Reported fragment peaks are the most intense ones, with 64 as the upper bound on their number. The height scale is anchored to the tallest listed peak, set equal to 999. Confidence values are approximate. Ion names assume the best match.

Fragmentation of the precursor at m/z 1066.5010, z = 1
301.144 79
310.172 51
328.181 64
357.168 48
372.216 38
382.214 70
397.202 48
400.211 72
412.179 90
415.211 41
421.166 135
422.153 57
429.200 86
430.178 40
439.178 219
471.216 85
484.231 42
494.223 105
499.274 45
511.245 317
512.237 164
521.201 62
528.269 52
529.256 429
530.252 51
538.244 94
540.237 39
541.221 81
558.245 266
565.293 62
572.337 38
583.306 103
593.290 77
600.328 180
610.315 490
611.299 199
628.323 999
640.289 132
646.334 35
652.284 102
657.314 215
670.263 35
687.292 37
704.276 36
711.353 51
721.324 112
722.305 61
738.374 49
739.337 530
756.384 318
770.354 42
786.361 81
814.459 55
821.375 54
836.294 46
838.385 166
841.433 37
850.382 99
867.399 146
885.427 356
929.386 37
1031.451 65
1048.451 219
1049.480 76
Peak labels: 301.144 VSN internal, 328.181 b3, 357.168 VQE internal, 397.202 b4-H2O, 400.211 VVSN internal, 415.211 b4, 421.166 y3-H2O, 429.200 SNVQ internal, 439.178 y3, 471.216 NVQE internal, 511.245 b5-H2O, 512.237 b5-NH3, 529.256 b5, 530.252 b5+i, 538.244 y4, 600.328 a6, 610.315 b6-H2O, 611.299 b6-NH3, 628.323 b6, 652.284 y5, 721.324 y6-H2O, 722.305 y6-NH3, 738.374 b7-H2O, 756.384 b7, 821.375 y7-NH3, 838.385 y7, 867.399 b8-H2O, 885.427 b8, 1049.480 precursor-NH3
Sequence: EVVSNVQEY
Est. probability: 0.99
Mods: none; Molecular formula: C46H71N11O18; Theoretical neutral mass: 1065.4979 Da; Mass error: -3.9 ppm; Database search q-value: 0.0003; Organism: Homo sapiens; Neutral mass: 1065.494 Da; Stretches of unproven order: E1-V2

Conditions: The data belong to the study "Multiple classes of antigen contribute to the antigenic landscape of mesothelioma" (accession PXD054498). Species: Homo sapiens. Sample conditions: material: pleural effusion cells; clinical group: epithelioid malignant pleural mesothelioma; extract: HLA class I peptides (W6/32 immunoprecipitation). There was no protease digestion in this experiment. Instrument = Bruker Daltonics timsTOF series.